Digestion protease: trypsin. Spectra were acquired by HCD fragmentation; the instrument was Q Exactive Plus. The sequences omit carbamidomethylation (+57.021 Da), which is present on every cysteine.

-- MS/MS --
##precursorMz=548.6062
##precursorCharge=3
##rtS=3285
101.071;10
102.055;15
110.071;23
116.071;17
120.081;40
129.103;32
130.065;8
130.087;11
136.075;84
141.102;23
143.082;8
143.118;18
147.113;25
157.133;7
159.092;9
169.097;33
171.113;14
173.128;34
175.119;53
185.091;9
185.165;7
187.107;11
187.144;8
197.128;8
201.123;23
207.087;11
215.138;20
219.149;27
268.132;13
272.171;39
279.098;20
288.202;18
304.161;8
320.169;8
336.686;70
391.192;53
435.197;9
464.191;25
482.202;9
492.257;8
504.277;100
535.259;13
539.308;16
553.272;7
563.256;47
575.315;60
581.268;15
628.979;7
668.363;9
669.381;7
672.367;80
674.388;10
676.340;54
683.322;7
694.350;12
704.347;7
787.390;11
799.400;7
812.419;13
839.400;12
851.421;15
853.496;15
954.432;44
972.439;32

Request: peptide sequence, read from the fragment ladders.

Given a precursor m/z of 548.6062 and a charge of 3+, the neutral mass equals 1642.797 Da.

For the y series, read from the C-terminus and start from water plus a proton (19.018):
y1 175.119: +156.101 = R
y2 304.161: +129.042 = E
y3 391.192: +87.031 = S
y4 504.277: +113.085 = L/I
y5 575.315: +71.038 = A
y6 672.367: +97.052 = P
y7 787.390: +115.023 = D
Step from the final y ion to the whole peptide (MH+): 856.41 = unidentified residues

The b series is read from the N-terminus and starts from a proton (1.007):
b(n) 482.202: +481.195 = unidentified residues
b(n) 581.268: +99.066 = V
b(n) 694.350: +113.082 = L/I
b(n) 972.439: +278.089 = possibly D + Y, or F + M, or M + M(+15.99)

The complement of y 787.390 lies 163.07 from b 694.350: Y

These singly charged ions give only part of the sequence: [481.195]VLYDPALSER. Read L as L or I.

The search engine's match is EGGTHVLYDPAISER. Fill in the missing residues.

481.195 Da is EGGTH, whose residues add up to 481.192.
Total: 1642.795 Da calculated, 1642.797 Da from the precursor.

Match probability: 99%
Fragment annotation:
- a1, 102.06
- Imm-H, 110.07
- Imm-Y, 136.08
- int(PA-CO), 141.10
- int(PA), 169.10
- int(IS-CO), 173.13
- y1, 175.12
- int(IS), 201.12
- int(YD), 279.10
- y2, 304.16
- y6²⁺, 336.69
- y3, 391.19
- b5-H2O, 464.19
- b5, 482.20
- y4, 504.28
- a6, 553.27
- b6-H2O, 563.26
- y5, 575.32
- b6, 581.27
- y6, 672.37
- b7-H2O, 676.34
- b7, 694.35
- y7, 787.39
- b8-H2O, 839.40
- b9-H2O, 954.43
- b9, 972.44